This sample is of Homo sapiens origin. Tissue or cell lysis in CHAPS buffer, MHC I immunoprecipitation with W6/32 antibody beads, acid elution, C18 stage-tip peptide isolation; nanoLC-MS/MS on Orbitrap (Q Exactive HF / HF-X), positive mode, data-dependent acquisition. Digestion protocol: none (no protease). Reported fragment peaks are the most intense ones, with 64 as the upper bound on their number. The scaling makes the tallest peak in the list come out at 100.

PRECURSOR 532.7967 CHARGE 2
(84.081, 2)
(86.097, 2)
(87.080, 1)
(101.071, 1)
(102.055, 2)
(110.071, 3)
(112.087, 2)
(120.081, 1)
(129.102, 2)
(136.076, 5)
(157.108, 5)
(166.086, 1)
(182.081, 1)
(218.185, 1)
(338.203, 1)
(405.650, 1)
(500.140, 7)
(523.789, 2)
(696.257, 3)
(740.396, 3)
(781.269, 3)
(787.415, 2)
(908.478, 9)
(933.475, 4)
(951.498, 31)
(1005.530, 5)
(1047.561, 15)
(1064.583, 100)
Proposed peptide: RPAPPREEI, 90%
Chemical formula: C46H77N15O14 | Monoisotopic mass: 1063.5774 Da | Intensity explained: 59% | Order not fixed by the main ion series: P2-A3, P4-R6
Annotation: 1064.583 = parent, 908.478 = y8, 933.475 = b8, 740.396 = y6, 86.097 = immonium L/I, 112.087 = immonium R-17, 523.789 = parent-18(2+), 102.055 = immonium E, 787.415 = b7-17, 338.203 = b6(2+)